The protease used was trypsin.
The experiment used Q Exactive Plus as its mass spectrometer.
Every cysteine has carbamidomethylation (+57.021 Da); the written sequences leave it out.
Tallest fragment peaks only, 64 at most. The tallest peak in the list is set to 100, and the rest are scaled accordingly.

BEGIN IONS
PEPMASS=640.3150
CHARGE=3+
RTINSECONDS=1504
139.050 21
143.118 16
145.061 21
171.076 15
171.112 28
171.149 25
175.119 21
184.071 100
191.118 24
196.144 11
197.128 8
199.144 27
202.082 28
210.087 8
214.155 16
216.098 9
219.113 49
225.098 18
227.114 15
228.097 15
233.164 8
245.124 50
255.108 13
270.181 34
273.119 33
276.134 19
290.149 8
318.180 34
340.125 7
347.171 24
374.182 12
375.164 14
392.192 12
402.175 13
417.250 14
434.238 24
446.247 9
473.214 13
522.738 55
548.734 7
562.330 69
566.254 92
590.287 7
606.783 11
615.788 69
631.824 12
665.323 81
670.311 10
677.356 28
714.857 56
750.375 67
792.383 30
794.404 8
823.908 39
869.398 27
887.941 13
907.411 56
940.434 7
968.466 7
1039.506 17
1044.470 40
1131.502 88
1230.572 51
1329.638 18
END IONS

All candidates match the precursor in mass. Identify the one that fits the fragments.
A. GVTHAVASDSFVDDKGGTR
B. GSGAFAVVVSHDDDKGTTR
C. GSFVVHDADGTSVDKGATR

Choose B, GSGAFAVVVSHDDDKGTTR. Matched b and y ions: 1 for A, 22 for B and 3 for C.

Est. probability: 99%
Interpreted peaks: {"y1 +R": 175.119, "y4 +GTT": 434.238, "y5 +K": 562.330, "y6 +D": 677.356, "y7 +D": 792.383, "y8 +D": 907.411, "y9 +H": 1044.470, "y9++": 522.738, "y10 +S": 1131.502, "y10++": 566.254, "y11 +V": 1230.572, "y11++": 615.788, "y12 +V": 1329.638, "y12++": 665.323, "y13++ +V": 714.857, "y14++ +A": 750.375, "y15++ +F": 823.908, "y17++ +GA": 887.941, "b2 +GS": 145.061, "b3 +G": 202.082, "b4 +A": 273.119, "b7 +FAV": 590.287, "y11-H2O++": 606.783, "b3-H2O": 184.071, "b4-H2O": 255.108, "b5-H2O": 402.175, "b6-H2O": 473.214, "a4": 245.124, "internal AV-CO": 143.118, "internal AV": 171.112, "internal VV-CO": 171.149, "internal AF-CO": 191.118, "internal VV": 199.144, "internal SGA": 216.098, "internal AF": 219.113, "internal SH": 225.098, "internal AVV": 270.181, "internal GAF": 276.134, "internal AFA": 290.149, "internal FAV": 318.180, "internal SHD": 340.125, "internal GAFA": 347.171, "internal FAVV": 417.250}